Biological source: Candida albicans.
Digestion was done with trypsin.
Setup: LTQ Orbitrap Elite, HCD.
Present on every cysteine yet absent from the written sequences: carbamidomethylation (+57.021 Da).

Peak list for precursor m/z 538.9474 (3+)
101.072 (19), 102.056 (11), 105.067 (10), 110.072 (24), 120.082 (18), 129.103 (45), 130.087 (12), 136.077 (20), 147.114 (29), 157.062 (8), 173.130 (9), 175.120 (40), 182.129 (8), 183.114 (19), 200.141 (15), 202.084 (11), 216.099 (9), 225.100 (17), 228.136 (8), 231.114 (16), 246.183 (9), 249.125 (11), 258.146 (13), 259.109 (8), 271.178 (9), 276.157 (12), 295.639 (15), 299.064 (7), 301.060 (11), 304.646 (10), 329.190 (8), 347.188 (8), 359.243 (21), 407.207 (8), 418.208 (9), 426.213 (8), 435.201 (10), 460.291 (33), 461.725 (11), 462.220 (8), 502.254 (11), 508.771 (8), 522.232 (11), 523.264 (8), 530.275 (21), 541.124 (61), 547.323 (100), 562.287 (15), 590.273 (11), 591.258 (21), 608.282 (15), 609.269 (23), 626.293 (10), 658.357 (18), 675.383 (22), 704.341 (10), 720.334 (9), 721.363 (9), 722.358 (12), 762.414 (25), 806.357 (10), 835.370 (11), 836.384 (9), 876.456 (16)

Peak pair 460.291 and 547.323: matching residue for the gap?
The observed gap, 87.032, agrees with the residue mass of serine (S), 87.032.

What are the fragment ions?
  175.120 y1 +R
  359.243 y3 +AI
  460.291 y4 +T
  547.323 y5 +S
  675.383 y6 +Q
  762.414 y7 +S
  876.456 y8 +N
  228.136 b2 +QV
  626.293 b6
  271.178 y2-NH3
  658.357 y6-NH3
  329.190 y6-H2O 2+
  530.275 y10-NH3 2+
  435.201 b4-NH3
  522.232 b5-NH3
  608.282 b6-H2O
  609.269 b6-NH3
  304.646 b6-H2O 2+
  721.363 b7-H2O
  722.358 b7-NH3
  418.208 b8-H2O 2+
  461.725 b9-H2O 2+
  462.220 b9-NH3 2+
  101.072 a1
  200.141 a2
  202.084 int(NS)
  216.099 int(SQ)
  225.100 int(SH)
  110.072 imm H

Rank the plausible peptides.
QVSHSSINSQSTAIR
Match probability: 0.99
Other candidates: none

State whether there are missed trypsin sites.
None.